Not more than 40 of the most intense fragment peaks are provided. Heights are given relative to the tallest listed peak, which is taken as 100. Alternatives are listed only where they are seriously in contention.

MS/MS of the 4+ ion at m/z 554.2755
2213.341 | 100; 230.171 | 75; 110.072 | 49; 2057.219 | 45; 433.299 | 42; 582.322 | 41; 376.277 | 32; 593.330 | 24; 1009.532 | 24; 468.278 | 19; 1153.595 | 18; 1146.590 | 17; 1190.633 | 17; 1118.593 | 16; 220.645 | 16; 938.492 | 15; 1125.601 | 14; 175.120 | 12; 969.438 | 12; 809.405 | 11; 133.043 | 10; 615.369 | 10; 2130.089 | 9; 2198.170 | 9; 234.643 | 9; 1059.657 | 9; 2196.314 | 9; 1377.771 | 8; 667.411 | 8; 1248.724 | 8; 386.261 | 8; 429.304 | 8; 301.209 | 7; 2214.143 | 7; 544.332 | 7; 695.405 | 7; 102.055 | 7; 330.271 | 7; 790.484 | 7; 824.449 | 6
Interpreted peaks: {"y1": 376.277, "y2": 433.299, "y3": 593.330, "y5": 809.405, "y6": 969.438, "b2": 468.278, "b2++": 234.643, "b3": 582.322, "b4": 695.405, "b5": 824.449, "b6": 938.492, "b7": 1009.532, "b8": 1146.590, "a4": 667.411, "a8": 1118.593, "immonium E": 102.055, "immonium H": 110.072, "immonium C(cam)": 133.043, "cleaved tag": 230.171}
Putative peptide: [TMT6plex]-THNIENAHVC[Carbamidomethyl]SEC[Carbamidomethyl]GK[TMT6plex]
Conf.: 99%
Also possible: -
Formula: C85[13C]8H150N26[15N]2O30S2 | Theoretical neutral mass: 2213.0723 Da | Precursor mass error: +0.3 ppm | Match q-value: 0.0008 | Protein: Zinc finger protein 615 (ZNF615, Q8N8J6) | Residues the ladder does not order: T1-H2, S11-E12

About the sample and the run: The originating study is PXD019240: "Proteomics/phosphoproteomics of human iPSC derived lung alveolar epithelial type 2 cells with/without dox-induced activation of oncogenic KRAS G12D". Sampled organism(s): Homo sapiens. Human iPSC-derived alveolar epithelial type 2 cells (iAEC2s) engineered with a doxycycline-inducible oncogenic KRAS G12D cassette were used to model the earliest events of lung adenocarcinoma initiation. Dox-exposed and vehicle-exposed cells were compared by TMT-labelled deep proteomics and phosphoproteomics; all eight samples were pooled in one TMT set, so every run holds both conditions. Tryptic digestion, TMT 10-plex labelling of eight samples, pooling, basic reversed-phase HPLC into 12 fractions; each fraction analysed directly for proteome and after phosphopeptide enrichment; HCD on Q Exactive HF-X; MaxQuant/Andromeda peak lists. Recorded for this sample: strain: iPSC line with NKX2-1 GFP and SFTPC tdTomato reporters; material: iPSC-derived alveolar epithelial type 2 cells; genotype: doxycycline-inducible KRAS G12D in AAVS1; extract: whole proteome; tmt mix: doxycycline vs vehicle. Cleavage enzyme: trypsin. Acquisition instrument: Q Exactive HF-X. The peak lists were processed by MaxQuant, which moves fragments of known charge to their 1+ m/z.